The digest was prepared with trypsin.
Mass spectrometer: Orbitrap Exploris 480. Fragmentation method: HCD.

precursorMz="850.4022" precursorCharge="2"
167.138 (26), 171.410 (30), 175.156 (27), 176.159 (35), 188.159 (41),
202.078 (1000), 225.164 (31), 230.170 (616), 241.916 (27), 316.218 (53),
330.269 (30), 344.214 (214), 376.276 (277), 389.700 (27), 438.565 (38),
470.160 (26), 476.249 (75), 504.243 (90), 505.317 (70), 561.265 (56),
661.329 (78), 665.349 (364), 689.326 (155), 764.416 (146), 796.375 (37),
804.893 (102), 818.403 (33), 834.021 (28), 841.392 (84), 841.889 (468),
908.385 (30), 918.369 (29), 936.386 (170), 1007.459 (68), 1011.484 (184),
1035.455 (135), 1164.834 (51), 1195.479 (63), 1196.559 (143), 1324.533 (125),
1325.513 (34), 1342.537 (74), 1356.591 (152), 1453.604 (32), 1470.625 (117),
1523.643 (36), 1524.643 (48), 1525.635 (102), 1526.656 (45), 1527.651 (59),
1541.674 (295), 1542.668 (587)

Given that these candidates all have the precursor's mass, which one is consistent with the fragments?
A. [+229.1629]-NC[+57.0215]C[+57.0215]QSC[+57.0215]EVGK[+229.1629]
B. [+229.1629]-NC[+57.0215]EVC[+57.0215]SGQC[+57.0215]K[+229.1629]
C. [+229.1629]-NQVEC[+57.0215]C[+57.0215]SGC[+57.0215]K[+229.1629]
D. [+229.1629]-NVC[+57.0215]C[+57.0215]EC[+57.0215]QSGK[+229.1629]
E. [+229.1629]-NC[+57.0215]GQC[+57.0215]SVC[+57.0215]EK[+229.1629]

Best fit: E

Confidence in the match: 99%
Annotation:
mz,ion
230.170,tag ion
841.889,parent-NH3^2
665.349,y3
376.276,y1
344.214,b1
1011.484,y6
936.386,b6
689.326,b4
1356.591,y9
764.416,y4
1196.559,y8
1035.455,b7
1324.533,b9
504.243,b2
841.392,parent-H2O^2
661.329,a4
476.249,a2
505.317,y2
1007.459,a7
1195.479,b8
561.265,b3
316.218,a1
908.385,a6
918.369,b6-H2O